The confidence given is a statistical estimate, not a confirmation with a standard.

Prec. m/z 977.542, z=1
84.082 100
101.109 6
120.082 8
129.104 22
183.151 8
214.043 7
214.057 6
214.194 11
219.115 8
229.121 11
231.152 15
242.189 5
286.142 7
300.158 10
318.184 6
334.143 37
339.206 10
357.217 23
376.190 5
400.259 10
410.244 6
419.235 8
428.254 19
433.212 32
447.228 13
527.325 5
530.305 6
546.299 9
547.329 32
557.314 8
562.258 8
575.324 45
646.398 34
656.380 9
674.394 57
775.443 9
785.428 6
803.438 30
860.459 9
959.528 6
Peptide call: KLDAFVEGV (prob. 99%)
Formula: C45H72N10O14; Bond coverage: 7 of 8; From protein: V-type proton ATPase subunit C 1 (ATP6V1C1, P21283); Residues: 60-68
Marked peaks:
242.189 → b2
357.217 → b3
428.254 → b4
575.324 → b5
674.394 → b6
803.438 → b7
860.459 → b8
286.142 → y3-H2O
410.244 → b4-H2O
557.314 → b5-H2O
656.380 → b6-H2O
785.428 → b7-H2O
101.109 → a1
214.194 → a2
400.259 → a4
547.329 → a5
646.398 → a6
775.443 → a7
959.528 → parent-H2O
300.158 → internal LDA
318.184 → internal AFV
334.143 → internal DAF
376.190 → internal FVE
433.212 → internal DAFV
447.228 → internal LDAF
84.082 → imm. K-NH3
120.082 → imm. F

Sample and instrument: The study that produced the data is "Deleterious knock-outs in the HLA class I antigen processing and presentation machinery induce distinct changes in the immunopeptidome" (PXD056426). The sample material stems from Homo sapiens. Sample conditions: strain: HAP1; material: cultured cells; extract: HLA class I immunopeptides (W6/32 immunoprecipitation). No protease digestion was performed before the peptides were measured. Acquisition details: instrument Q Exactive HF, fragmentation HCD.